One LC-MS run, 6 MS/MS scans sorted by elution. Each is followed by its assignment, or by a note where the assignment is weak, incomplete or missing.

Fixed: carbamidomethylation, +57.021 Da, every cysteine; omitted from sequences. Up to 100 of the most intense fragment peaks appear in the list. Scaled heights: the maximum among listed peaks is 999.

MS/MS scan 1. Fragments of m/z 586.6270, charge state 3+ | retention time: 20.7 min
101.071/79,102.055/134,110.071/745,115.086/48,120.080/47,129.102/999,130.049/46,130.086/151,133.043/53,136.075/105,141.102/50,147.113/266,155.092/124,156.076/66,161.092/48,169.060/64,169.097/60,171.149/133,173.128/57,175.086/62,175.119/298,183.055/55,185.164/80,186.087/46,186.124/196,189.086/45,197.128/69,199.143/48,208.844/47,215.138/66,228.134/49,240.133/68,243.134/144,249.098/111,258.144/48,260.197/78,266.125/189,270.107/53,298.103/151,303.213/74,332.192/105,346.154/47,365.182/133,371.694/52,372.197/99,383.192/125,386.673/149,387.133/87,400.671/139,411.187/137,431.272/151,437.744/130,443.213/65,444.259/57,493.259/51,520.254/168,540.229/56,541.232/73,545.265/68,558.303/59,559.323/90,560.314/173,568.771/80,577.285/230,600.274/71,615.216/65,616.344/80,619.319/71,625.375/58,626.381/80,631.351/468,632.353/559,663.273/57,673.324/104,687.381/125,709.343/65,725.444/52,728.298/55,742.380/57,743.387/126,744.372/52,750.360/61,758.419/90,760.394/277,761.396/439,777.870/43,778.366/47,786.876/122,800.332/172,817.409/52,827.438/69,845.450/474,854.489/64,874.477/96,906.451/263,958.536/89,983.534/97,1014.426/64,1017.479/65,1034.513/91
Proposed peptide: GKCTTDHISAAGPW(+15.99)LK (prob. 70%); alternatively GKCTTDHISAAGP(+15.99)WLK (prob. 5%)
The site of the modification is ambiguous.
Labelled peaks, taking the likeliest candidate: 110.071 [immonium H]; 129.102 [y1-H2O+]; 130.086 [y1-NH3+]; 133.043 [immonium C(cam)]; 147.113 [y1+]; 169.097 [b2-NH3+]; 186.124 [b2+]; 260.197 [y2+]; 346.154 [b3+]; 400.671 [b7++]; 444.259 [y3-H2O+]; 559.323 [y4+]; 600.274 [b12++]; 616.344 [y5+]; 663.273 [b6+]; 687.381 [y6+]; 758.419 [y7+]; 777.870 [y14-H2O++]; 778.366 [y14-NH3++]; 786.876 [y14++]; 800.332 [b7+]; 827.438 [y8-H2O+]; 845.450 [y8+]; 958.536 [y9+]

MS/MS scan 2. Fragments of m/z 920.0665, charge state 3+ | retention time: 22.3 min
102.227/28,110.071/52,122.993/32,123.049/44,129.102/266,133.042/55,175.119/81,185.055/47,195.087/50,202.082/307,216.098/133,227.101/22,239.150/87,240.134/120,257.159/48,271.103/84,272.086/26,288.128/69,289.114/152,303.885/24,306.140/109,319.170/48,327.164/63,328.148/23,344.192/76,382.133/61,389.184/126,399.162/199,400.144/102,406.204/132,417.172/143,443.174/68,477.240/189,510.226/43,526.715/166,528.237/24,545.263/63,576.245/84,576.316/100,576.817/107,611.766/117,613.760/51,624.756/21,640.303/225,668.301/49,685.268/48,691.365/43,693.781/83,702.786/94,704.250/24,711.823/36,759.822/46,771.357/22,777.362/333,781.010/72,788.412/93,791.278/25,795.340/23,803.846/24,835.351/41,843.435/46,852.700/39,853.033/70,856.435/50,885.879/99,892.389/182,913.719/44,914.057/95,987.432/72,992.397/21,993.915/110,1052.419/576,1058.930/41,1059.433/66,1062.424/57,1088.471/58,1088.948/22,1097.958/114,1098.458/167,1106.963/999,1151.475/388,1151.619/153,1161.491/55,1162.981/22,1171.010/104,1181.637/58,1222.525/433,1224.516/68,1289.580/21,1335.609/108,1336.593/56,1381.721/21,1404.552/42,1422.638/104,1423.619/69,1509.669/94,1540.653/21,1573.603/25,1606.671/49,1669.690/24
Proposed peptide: SNSQKPETDTCSSLAVCDHYASGSR as its M+1 isotope (prob. 99%)
Chemical formula: C109H173N35O45S2
Matched intensity: 75%
From protein: Serine/threonine/tyrosine-interacting-like protein 2 (STYXL2, Q5VZP5)
Order taken from the database: S1-N2, P6-E7, T8-D9, G23-S24
Labelled peaks: 110.071 [immonium H]; 133.042 [immonium C(cam)]; 175.119 [y1+]; 185.055 [b2-NH3+]; 202.082 [b2+]; 216.098 [internal SQ]; 227.101 [internal PE]; 257.159 [internal QK]; 271.103 [b3-H2O+]; 272.086 [b3-NH3+]; 289.114 [b3+]; 319.170 [y3+]; 328.148 [internal PET]; 344.192 [internal SQK]; 389.184 [y7++]; 399.162 [b4-H2O+]; 400.144 [b4-NH3+]; 406.204 [y4+]; 417.172 [b4+]; 443.174 [internal PETD]; 477.240 [y5+]; 526.715 [y9++]; 528.237 [b5-NH3+]; 545.263 [b5+]; 576.245 [y10++]; 611.766 [y11++]; 624.756 [b11++]; 640.303 [y6+]; 668.301 [y12++]; 702.786 [b13-H2O++]; 704.250 [internal PETDTC]; 711.823 [y13++]; 759.822 [b14-NH3++]; 771.357 [b7+]; 777.362 [y7+]; 795.340 [b15-NH3++]; 803.846 [b15++]; 835.351 [y15++]; 852.700 [y23+++]; 853.033 [y23+++ M+1]; 885.879 [y16++]; 892.389 [y8+]; 913.719 [precursor-H2O+++]; 914.057 [precursor-NH3+++]; 987.432 [b9+]; 993.915 [y18++]; 1052.419 [y9+]; 1059.433 [b19++]; 1088.471 [b10+]; 1097.958 [y20-H2O++]; 1098.458 [y20-NH3++]; 1106.963 [y20++]; 1151.475 [y10+]; 1171.010 [y21++]; 1222.525 [y11+]; 1335.609 [y12+]; 1404.552 [b13-H2O+]; 1422.638 [y13+]; 1509.669 [y14+]; 1669.690 [y15+]

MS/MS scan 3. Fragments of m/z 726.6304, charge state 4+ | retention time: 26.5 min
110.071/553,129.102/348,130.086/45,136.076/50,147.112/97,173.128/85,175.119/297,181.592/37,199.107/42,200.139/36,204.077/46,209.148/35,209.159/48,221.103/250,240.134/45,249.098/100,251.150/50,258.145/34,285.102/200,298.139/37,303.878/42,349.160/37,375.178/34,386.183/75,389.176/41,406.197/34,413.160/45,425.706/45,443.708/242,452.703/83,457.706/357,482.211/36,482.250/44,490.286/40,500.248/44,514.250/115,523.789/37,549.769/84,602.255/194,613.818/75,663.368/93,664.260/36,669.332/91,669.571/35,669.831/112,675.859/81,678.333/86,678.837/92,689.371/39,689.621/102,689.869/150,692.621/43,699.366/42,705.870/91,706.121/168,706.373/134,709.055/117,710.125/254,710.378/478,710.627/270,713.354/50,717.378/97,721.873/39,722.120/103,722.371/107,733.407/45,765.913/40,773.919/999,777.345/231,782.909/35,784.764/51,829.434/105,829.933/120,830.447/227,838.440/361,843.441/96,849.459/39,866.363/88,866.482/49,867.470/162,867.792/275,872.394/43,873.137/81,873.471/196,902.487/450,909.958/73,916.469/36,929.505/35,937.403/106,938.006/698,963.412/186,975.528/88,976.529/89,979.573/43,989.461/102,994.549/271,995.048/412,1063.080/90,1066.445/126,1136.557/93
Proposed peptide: M(+15.99)HQHNIHLAKEPVQNEISATYIRR as its M+2 isotope (prob. 98%)
Chemical formula: C125H201N41O37S
Matched intensity: 68%
From protein: Nicotinamide/nicotinic acid mononucleotide adenylyltransferase 3 (NMNAT3, Q96T66)
Order taken from the database: P12-V13, Q14-E16, S18-R23
Labelled peaks: 110.071 [immonium H]; 136.076 [immonium Y]; 175.119 [y1+]; 200.139 [internal AK]; 221.103 [b2-CH4SO+]; 240.134 [internal KE-H2O]; 251.150 [internal IH]; 258.145 [internal KE]; 285.102 [b2+]; 349.160 [b3-CH4SO+]; 389.176 [b6++]; 413.160 [b3+]; 457.706 [b7++]; 490.286 [y8++]; 514.250 [b8++]; 549.769 [b9++]; 613.818 [b10++]; 663.368 [y17+++]; 664.260 [b5+]; 669.332 [b11-H2O++]; 669.831 [b11-H2O++ M+1]; 675.859 [y11++]; 678.333 [b11++]; 678.837 [b11++ M+1]; 689.371 [y23++++]; 689.621 [y23++++ M+1]; 689.869 [y23++++ M+2]; 709.055 [y18+++]; 710.125 [precursor-CH4SO++++]; 710.378 [precursor-CH4SO++++ M+1]; 710.627 [precursor-CH4SO++++ M+2]; 721.873 [precursor-NH3++++]; 722.120 [precursor-NH3++++ M+1]; 722.371 [precursor-NH3++++ M+2]; 773.919 [y13++]; 777.345 [b6+]; 784.764 [y20+++]; 829.434 [y14-H2O++]; 829.933 [y14-NH3++]; 830.447 [y21+++]; 838.440 [y14++]; 849.459 [y7-NH3+]; 866.482 [y7+]; 873.137 [y22+++]; 873.471 [y22+++ M+1]; 902.487 [y15++]; 938.006 [y16++]; 979.573 [y8+]; 994.549 [y17++]; 995.048 [y17++ M+1]; 1063.080 [y18++]

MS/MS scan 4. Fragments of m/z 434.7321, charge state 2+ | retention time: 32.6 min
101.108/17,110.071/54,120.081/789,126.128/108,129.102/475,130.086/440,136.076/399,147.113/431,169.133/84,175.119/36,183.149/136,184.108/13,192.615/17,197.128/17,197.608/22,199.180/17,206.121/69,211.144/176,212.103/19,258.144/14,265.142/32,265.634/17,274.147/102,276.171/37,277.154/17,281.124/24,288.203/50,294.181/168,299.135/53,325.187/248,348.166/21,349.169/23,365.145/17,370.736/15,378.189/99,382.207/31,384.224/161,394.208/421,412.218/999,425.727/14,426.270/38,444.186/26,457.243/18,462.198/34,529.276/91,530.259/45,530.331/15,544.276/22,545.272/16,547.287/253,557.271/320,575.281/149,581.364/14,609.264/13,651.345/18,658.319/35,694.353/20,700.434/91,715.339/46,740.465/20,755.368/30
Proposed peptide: EKM(+15.99)GIFK (prob. 60%)
Labelled peaks: 101.108 [immonium K]; 120.081 [immonium F]; 129.102 [y1-H2O+]; 130.086 [y1-NH3+]; 147.113 [y1+]; 258.144 [b2+]; 276.171 [y2-H2O+]; 277.154 [y2-NH3+]; 294.181 [y2+]; 425.727 [precursor-H2O++]; 444.186 [b4-H2O+]; 462.198 [b4+]; 547.287 [a5+]; 557.271 [b5-H2O+]; 575.281 [b5+]

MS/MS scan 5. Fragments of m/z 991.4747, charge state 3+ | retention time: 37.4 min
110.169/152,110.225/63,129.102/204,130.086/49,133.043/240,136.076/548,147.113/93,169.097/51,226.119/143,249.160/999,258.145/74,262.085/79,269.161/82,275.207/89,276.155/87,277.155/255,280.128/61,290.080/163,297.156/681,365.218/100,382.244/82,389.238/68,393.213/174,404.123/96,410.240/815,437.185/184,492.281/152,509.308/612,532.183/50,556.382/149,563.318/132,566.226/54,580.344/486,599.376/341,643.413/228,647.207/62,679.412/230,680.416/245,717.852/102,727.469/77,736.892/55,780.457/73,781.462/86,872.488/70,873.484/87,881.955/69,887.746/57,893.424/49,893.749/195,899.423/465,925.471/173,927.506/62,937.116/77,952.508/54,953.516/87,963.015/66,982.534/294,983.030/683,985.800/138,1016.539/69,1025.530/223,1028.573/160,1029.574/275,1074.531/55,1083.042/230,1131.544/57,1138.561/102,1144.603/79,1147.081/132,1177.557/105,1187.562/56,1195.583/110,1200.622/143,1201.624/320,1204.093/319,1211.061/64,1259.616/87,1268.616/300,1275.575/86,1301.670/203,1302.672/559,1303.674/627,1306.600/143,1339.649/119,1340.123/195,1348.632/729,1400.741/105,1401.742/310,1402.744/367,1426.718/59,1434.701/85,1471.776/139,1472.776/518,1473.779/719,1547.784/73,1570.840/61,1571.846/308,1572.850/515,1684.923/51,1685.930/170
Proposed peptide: not identified

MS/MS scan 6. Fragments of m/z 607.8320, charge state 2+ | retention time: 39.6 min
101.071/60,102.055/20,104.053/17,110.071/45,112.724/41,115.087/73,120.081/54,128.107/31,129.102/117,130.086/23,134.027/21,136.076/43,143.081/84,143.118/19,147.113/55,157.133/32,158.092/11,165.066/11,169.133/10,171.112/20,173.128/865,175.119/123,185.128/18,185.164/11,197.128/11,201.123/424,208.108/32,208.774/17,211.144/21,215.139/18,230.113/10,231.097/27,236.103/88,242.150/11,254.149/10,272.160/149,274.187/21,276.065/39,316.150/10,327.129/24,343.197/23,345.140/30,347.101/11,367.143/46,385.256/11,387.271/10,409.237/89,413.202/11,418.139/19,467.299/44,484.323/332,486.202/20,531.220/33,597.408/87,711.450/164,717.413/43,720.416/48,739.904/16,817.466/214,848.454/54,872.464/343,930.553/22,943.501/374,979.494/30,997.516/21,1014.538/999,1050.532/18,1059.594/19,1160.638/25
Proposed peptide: TVAACN(+0.98)LPIVR (prob. 99%)
Chemical formula: C52H91N15O16S
Matched intensity: 71%
From protein: Protein AMBP (AMBP, P02760)
Order taken from the database: T1-V2, C5-N6
Labelled peaks: 115.087 [internal AA-CO]; 143.081 [internal AA]; 143.118 [internal VA-CO]; 158.092 [y1-NH3+]; 171.112 [internal VA]; 173.128 [a2+]; 175.119 [y1+]; 201.123 [b2+]; 211.144 [internal LP]; 242.150 [internal VAA]; 254.149 [b3-H2O+]; 272.160 [b3+]; 274.187 [y2+]; 276.065 [internal CN(+0.98)]; 343.197 [b4+]; 347.101 [internal ACN(+0.98)]; 387.271 [y3+]; 418.139 [internal AACN(+0.98)]; 467.299 [y4-NH3+]; 484.323 [y4+]; 486.202 [internal CN(+0.98)LP]; 597.408 [y5+]; 872.464 [y7+]; 943.501 [y8+]; 997.516 [y9-NH3+]; 1014.538 [y9+]

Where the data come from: Sample species: Homo sapiens. The sample: material: right atrium biopsy; clinical group: mitral valve regurgitation; fraction: 10. Digest: trypsin. Acquisition details: instrument Q Exactive, fragmentation HCD.